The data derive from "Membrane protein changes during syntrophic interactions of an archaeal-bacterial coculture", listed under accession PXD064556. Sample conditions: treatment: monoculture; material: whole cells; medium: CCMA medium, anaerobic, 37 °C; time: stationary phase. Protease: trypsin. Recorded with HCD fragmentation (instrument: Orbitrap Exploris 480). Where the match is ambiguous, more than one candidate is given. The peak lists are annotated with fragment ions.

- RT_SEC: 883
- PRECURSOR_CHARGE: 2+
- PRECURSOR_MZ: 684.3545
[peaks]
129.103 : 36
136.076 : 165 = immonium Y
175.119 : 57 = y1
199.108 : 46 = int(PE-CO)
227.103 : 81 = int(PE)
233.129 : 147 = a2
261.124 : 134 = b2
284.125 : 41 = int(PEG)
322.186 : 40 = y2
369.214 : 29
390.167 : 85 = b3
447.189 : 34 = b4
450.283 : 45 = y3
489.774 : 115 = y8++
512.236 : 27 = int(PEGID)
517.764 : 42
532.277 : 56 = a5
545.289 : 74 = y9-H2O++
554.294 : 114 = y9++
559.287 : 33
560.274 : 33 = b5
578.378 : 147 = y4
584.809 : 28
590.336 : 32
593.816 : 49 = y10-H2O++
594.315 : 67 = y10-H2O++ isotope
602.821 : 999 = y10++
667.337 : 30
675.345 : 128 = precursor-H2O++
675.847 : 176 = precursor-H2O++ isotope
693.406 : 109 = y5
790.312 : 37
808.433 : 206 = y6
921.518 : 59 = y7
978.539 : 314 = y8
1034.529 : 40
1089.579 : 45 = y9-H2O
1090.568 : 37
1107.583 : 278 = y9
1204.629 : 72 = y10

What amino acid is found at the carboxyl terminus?
R = arginine.

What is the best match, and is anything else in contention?
YPEGIDDKKFR - firm, 99%

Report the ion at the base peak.
It is y10++ at m/z 602.821: the last 10 residues (PEGIDDKKFR), charge 2+.

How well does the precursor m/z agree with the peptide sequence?
From the calculated m/z, 684.3513, an error of +4.6 ppm follows.